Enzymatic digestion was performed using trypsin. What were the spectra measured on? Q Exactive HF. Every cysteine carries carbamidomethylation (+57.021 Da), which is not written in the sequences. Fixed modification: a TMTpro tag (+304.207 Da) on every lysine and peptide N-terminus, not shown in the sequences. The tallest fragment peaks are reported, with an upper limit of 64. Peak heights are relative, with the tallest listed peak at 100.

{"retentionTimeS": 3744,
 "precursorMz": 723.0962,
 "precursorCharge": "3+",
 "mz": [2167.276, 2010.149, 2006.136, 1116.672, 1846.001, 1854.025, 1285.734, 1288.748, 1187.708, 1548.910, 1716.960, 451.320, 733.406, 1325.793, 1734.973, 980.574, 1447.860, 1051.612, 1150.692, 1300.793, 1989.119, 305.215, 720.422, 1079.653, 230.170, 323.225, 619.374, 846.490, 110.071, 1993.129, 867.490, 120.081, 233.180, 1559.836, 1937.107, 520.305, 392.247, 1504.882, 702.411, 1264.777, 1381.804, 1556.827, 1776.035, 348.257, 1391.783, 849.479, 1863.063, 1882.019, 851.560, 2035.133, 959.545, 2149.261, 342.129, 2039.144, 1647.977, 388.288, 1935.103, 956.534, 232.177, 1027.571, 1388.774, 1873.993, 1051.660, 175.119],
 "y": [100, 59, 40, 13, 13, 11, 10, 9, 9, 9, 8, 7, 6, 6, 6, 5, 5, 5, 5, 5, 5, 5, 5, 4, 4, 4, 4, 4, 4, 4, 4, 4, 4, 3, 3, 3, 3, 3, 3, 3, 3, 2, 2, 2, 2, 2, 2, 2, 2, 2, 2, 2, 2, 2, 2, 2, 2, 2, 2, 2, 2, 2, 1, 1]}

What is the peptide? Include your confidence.
SQVTFLAPVTRPDK, 0.99

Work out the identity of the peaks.
imm(F)	120.081
tag ion	305.215
b1	392.247
y1	451.320
b2	520.305
b3	619.374
b4-H2O	702.411
b4	720.422
b5-H2O	849.479
b5	867.490
b6	980.574
b7	1051.612
y7	1116.672
y8	1187.708
y9	1300.793
y10	1447.860
b11	1504.882
y11	1548.910
y12	1647.977
b13	1716.960
y13	1776.035
precursor	2167.276

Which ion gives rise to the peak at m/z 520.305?
It is b2 at m/z 520.305: the first 2 residues (SQ), charge 1+.